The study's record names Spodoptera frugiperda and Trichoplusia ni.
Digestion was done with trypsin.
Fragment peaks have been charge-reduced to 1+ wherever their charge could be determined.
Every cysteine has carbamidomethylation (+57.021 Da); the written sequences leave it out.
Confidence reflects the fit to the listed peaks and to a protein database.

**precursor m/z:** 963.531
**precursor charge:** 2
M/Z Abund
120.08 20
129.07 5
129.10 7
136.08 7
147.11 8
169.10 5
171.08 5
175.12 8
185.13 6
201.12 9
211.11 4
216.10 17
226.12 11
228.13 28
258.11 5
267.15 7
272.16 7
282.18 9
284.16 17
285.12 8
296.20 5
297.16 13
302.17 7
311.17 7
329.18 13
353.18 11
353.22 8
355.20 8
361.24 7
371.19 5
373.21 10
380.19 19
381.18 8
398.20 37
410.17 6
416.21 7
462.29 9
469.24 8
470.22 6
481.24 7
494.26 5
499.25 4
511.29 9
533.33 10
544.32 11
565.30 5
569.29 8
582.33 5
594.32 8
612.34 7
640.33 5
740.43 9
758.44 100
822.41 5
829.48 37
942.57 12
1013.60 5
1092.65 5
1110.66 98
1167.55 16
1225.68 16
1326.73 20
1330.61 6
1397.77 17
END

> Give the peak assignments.
y1-H2O at 129.10 | y1 at 147.11 | int(PA) at 169.10 | int(LA) at 185.13 | int(SL) at 201.12 | b2-NH3 at 211.11 | int(NT) at 216.10 | int(PQ) at 226.12 | b2 at 228.13 | int(SLA) at 272.16 | int(PAL) at 282.18 | int(TSL-H2O) at 284.16 | int(APQ) at 297.16 | int(TSL) at 302.17 | b3-H2O at 311.17 | b3 at 329.18 | int(PALA) at 353.22 | y3 at 361.24 | int(TSLA) at 373.21 | b4-H2O at 398.20 | b4 at 416.21 | y4 at 462.29 | int(PQATT) at 499.25 | b5-H2O at 511.29 | y5 at 533.33 | b6-H2O at 582.33 | int(PQATTL) at 612.34 | y7-H2O at 740.43 | y7 at 758.44 | y8 at 829.48 | y9 at 942.57 | y10 at 1013.60 | y11-H2O at 1092.65 | y11 at 1110.66 | y12 at 1225.68 | y13 at 1326.73 | y14 at 1397.77

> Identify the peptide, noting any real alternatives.
LNTSLATDPALAPQATTLK
ID confidence: confident, 99%